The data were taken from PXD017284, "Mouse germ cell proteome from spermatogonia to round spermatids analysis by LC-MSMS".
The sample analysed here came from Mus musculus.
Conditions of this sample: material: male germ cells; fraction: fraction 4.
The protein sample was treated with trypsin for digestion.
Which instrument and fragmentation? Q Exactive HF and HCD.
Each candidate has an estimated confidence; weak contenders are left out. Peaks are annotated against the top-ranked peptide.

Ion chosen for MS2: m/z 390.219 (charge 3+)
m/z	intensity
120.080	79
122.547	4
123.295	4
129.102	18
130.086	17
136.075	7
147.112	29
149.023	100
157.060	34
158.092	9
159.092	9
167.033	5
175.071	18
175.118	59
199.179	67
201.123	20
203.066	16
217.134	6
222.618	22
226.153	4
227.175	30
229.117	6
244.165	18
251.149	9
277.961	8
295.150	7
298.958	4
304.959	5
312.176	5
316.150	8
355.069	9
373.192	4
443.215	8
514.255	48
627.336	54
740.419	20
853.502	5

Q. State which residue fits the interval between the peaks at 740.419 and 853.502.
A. Gap of 113.083 observed, consistent with residue mass 113.084 for leucine or isoleucine (L/I).

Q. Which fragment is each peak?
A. 175.118 (y1+), 312.176 (y2+), 443.215 (y3+), 514.255 (y4+), 627.336 (y5+), 740.419 (y6+), 853.502 (y7+), 203.066 (b2+), 316.150 (b3+), 158.092 (y1-NH3+), 295.150 (y2-NH3+), 175.071 (a2+)

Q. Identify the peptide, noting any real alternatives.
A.
- SDIIILAMHR, 0.99